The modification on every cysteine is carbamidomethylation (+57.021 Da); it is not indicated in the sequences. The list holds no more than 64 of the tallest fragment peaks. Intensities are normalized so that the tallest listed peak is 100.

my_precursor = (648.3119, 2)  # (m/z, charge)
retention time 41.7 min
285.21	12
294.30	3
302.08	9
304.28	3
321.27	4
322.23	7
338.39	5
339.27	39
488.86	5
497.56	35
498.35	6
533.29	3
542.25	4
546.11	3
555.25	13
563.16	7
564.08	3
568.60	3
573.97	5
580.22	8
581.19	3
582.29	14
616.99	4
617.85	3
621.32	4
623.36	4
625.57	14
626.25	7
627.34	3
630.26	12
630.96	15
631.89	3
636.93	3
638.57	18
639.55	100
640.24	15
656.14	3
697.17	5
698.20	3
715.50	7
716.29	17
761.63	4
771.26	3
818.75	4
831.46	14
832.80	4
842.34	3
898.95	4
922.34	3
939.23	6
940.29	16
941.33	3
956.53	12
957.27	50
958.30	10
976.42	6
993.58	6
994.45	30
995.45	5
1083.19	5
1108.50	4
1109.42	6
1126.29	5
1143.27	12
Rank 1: WDYDK(+6)NEWK(+6) 99%
Modifications: a heavy SILAC label on K5 and a heavy SILAC label on K9
Molecular formula: C48[13C]12H78N14O18
Calculated monoisotopic mass: 1294.6021 Da
Mass error: +5.5 ppm
Share of listed intensity explained: 66%
Bond coverage: 7 of 8
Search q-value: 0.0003
Protein's organism: Mus musculus
Stretches of unproven order: N6-E7
Peak labels: [(302.08, "b(2)"), (321.27, "y(2)-H2O"), (322.23, "y(2)-NH3"), (339.27, "y(2)"), (497.56, "y(7)(2+)"), (555.25, "y(8)(2+)"), (580.22, "b(4)"), (581.19, "b(4)+i"), (582.29, "y(4)"), (639.55, "precursor-H2O(2+)"), (640.24, "precursor-NH3(2+)"), (697.17, "b(5)-NH3"), (716.29, "y(5)"), (831.46, "y(6)"), (939.23, "b(7)-H2O"), (940.29, "b(7)-NH3"), (941.33, "b(7)-NH3+i"), (957.27, "b(7)"), (958.30, "b(7)+i"), (976.42, "y(7)-H2O"), (994.45, "y(7)"), (995.45, "y(7)+i"), (1109.42, "y(8)"), (1143.27, "b(8)")]

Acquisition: Derived from Mus musculus. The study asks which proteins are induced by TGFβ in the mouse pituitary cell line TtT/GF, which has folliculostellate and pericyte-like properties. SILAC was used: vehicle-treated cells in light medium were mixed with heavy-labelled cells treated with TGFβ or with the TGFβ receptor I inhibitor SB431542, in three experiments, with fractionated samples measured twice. Sample details: strain: TtT/GF; material: cultured cells; silac mix: vehicle (light) and SB431542 TGFβ receptor I inhibitor (heavy); fraction: fraction 3. The protease used was trypsin. Spectra were acquired on LTQ Orbitrap. Fragment masses are of low resolution, good to about 0.5 m/z.